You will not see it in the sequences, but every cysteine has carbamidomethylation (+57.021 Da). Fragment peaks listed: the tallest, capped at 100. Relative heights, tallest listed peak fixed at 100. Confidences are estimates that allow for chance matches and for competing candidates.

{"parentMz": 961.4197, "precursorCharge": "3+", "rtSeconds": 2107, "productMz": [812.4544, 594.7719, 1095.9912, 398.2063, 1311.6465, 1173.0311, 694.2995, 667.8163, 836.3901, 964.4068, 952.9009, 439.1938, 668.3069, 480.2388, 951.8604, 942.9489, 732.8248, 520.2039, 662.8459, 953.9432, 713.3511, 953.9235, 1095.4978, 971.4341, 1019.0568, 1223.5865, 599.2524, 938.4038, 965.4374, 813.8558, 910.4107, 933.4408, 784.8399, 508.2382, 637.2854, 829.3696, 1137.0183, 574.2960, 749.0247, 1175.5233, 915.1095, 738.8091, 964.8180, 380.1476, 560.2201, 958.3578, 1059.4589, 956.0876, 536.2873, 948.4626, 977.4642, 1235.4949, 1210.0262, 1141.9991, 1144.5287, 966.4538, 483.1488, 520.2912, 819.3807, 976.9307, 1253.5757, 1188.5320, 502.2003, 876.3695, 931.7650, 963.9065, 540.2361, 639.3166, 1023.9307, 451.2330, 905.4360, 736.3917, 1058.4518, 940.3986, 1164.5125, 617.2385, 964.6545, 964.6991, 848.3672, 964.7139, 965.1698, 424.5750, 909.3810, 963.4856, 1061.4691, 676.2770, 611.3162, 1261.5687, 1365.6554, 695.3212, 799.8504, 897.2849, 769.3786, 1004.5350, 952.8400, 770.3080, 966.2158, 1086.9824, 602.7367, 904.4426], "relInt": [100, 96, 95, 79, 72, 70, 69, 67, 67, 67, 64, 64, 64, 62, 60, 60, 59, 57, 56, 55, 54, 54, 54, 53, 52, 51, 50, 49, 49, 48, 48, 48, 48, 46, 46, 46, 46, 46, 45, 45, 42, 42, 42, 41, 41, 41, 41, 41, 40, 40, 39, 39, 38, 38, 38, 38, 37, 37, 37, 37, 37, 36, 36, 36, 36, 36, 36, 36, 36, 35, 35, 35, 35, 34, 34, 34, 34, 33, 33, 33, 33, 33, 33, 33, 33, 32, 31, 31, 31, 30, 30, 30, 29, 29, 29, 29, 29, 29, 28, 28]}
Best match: unidentified
Measured neutral mass: 2881.237 Da

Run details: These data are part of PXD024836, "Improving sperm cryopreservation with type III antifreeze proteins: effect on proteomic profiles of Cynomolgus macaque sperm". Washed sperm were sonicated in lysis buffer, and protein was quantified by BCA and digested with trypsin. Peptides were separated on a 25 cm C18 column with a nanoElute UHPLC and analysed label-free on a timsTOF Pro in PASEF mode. Sample details: organism: Macaca fascicularis; material: sperm. Proteins were proteolysed with trypsin. Measurements were performed with timsTOF Pro as the instrument.